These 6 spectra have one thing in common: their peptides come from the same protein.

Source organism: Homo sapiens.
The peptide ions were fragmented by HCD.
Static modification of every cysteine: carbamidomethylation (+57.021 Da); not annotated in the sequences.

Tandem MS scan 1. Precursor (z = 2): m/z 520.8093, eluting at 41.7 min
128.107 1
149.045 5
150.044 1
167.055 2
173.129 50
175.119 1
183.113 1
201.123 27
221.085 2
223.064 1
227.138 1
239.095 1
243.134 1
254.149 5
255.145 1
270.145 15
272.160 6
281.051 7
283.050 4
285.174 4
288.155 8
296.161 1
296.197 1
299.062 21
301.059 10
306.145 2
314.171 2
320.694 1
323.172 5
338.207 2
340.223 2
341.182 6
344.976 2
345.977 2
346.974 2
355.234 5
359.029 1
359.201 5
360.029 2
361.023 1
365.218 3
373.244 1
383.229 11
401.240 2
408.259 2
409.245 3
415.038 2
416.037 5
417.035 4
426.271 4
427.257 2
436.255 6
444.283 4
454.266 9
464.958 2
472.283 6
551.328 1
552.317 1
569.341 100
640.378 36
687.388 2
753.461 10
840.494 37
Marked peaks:
m/z 175.119: y1
m/z 359.201: y3
m/z 285.174: y5(2+)
m/z 640.378: y6
m/z 320.694: y6(2+)
m/z 753.461: y7
m/z 840.494: y8
m/z 201.123: b2
m/z 288.155: b3
m/z 401.240: b4
m/z 255.145: y2-NH3
m/z 552.317: y5-NH3
m/z 183.113: b2-H2O
m/z 270.145: b3-H2O
m/z 383.229: b4-H2O
m/z 454.266: b5-H2O
m/z 173.129: a2
m/z 373.244: a4
m/z 254.149: SLA-H2O internal
m/z 272.160: SLA internal
Proposed peptides:
* SLSLAPLSPR - near certain

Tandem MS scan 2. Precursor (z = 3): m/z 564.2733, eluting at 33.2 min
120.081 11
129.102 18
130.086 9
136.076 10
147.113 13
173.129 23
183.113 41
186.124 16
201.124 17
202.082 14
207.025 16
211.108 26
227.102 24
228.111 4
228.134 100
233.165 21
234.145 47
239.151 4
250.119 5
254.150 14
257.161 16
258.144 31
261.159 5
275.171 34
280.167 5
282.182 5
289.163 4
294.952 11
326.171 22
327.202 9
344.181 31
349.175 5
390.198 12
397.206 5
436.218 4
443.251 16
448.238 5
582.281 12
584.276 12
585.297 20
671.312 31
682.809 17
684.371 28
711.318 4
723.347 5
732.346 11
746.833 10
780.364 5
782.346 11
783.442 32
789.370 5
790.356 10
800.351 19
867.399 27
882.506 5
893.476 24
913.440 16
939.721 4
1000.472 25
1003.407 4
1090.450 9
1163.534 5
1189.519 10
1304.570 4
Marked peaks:
m/z 147.113: y1
m/z 275.171: y2
m/z 390.198: y3
m/z 584.276: y5
m/z 671.312: y6
m/z 800.351: y7
m/z 913.440: y8
m/z 1000.472: y9
m/z 1163.534: y10
m/z 682.809: y12(2+)
m/z 732.346: y13(2+)
m/z 789.370: y14(2+)
m/z 228.134: b2
m/z 327.202: b3
m/z 129.102: y1-H2O
m/z 130.086: y1-NH3
m/z 257.161: y2-H2O
m/z 258.144: y2-NH3
m/z 782.346: y7-H2O
m/z 780.364: y14-H2O(2+)
m/z 211.108: b2-NH3
m/z 397.206: b4-NH3
m/z 173.129: SL-CO internal
m/z 183.113: SL-H2O internal
m/z 201.124: SL internal
m/z 202.082: SN internal
m/z 136.076: imm(Y)
Proposed peptides:
* INVSNYSLESGHDQK - near certain

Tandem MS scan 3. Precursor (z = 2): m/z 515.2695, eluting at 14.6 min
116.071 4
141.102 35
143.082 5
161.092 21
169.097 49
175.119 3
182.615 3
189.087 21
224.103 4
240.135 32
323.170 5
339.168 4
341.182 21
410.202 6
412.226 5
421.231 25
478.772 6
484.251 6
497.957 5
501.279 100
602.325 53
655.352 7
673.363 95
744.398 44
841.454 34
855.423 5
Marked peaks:
m/z 175.119: y1
m/z 501.279: y4
m/z 602.325: y5
m/z 673.363: y6
m/z 744.398: y7
m/z 841.454: y8
m/z 421.231: y8(2+)
m/z 189.087: b2
m/z 855.423: b9
m/z 484.251: y4-NH3
m/z 655.352: y6-H2O
m/z 412.226: y8-H2O(2+)
m/z 339.168: b4-H2O
m/z 410.202: b5-H2O
m/z 161.092: a2
m/z 141.102: PA-CO internal
m/z 143.082: AA internal
m/z 169.097: PA internal
m/z 240.135: PAA internal
m/z 341.182: PAAT internal
Proposed peptides:
* TSPAATPTQR - near certain

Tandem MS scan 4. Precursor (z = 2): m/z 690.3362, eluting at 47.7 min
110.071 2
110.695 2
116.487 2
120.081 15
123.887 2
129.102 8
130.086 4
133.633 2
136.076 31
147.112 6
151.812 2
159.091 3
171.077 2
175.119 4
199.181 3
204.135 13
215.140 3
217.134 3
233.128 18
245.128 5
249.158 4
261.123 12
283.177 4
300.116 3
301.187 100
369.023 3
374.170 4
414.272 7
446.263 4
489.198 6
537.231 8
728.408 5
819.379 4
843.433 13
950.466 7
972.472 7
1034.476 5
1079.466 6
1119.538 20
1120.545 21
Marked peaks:
m/z 147.112: y1
m/z 204.135: y2
m/z 301.187: y3
m/z 414.272: y4
m/z 728.408: y6
m/z 843.433: y7
m/z 972.472: y8
m/z 1119.538: y9
m/z 261.123: b2
m/z 537.231: b4
m/z 1079.466: b8
m/z 129.102: y1-H2O
m/z 130.086: y1-NH3
m/z 283.177: y3-H2O
m/z 233.128: a2
m/z 217.134: PF-CO internal
m/z 245.128: PF internal
m/z 374.170: PFE internal
m/z 489.198: PFED internal
m/z 120.081: imm(F)
m/z 136.076: imm(Y)
m/z 159.091: imm(W)
m/z 1120.545: y9 iso1
Proposed peptides:
* YPFEDWQLPGK - near certain

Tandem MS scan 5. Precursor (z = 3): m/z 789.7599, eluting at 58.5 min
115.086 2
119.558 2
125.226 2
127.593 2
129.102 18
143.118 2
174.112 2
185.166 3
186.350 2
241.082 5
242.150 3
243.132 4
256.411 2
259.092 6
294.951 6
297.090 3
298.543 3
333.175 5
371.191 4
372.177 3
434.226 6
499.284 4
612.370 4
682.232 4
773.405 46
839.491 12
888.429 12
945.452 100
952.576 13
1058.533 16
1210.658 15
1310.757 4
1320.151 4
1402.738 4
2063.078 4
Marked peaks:
m/z 333.175: y3
m/z 434.226: y4
m/z 773.405: y7
m/z 888.429: y8
m/z 945.452: y9
m/z 1058.533: y10
m/z 499.284: b4
m/z 612.370: b5
m/z 839.491: b7
m/z 952.576: b8
m/z 1210.658: b10
m/z 129.102: y1-H2O
m/z 241.082: EE-H2O internal
m/z 242.150: LQ internal
m/z 243.132: EL internal
m/z 259.092: EE internal
m/z 371.191: LQE internal
m/z 372.177: LEE internal
Proposed peptides:
* KLQELQVLEEVLGDPELTGEK - near certain

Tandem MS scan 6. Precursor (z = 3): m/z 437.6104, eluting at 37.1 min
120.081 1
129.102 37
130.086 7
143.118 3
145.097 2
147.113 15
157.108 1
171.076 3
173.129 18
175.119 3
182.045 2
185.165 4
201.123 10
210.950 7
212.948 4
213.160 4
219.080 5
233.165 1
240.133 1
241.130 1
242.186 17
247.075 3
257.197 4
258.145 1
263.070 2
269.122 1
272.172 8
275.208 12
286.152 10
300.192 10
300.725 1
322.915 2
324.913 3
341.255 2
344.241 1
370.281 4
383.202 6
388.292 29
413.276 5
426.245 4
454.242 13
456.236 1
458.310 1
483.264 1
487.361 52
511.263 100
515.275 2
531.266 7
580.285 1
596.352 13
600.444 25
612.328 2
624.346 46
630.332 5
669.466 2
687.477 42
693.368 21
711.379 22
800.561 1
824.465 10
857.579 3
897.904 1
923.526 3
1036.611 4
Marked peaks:
m/z 147.113: y1
m/z 275.208: y2
m/z 388.292: y3
m/z 487.361: y4
m/z 600.444: y5
m/z 300.725: y5(2+)
m/z 687.477: y6
m/z 344.241: y6(2+)
m/z 800.561: y7
m/z 857.579: y8
m/z 286.152: b2
m/z 383.202: b3
m/z 454.242: b4
m/z 511.263: b5
m/z 624.346: b6
m/z 711.379: b7
m/z 824.465: b8
m/z 923.526: b9
m/z 1036.611: b10
m/z 129.102: y1-H2O
m/z 130.086: y1-NH3
m/z 257.197: y2-H2O
m/z 370.281: y3-H2O
m/z 669.466: y6-H2O
m/z 269.122: b2-NH3
m/z 693.368: b7-H2O
m/z 426.245: a4
m/z 483.264: a5
m/z 596.352: a6
m/z 173.129: LS-CO internal
m/z 185.165: LV-CO internal
m/z 201.123: LS internal
m/z 213.160: LV internal
m/z 240.133: GLS-H2O internal
m/z 242.186: LK internal
m/z 258.145: GLS internal
m/z 300.192: SLV internal
m/z 341.255: VLK internal
m/z 413.276: LSLV internal
Proposed peptides:
* REPAGLSLVLKK - near certain

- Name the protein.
  Connector enhancer of kinase suppressor of ras 1 (CNKSR1, Q969H4).

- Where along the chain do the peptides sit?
  YPFEDWQLPGK (26-36), REPAGLSLVLKK (272-283), SLSLAPLSPR (307-316), INVSNYSLESGHDQK (451-465), TSPAATPTQR (551-560), KLQELQVLEEVLGDPELTGEK (633-653).

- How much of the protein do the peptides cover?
  Sequence coverage: 79/720 residues, 11%.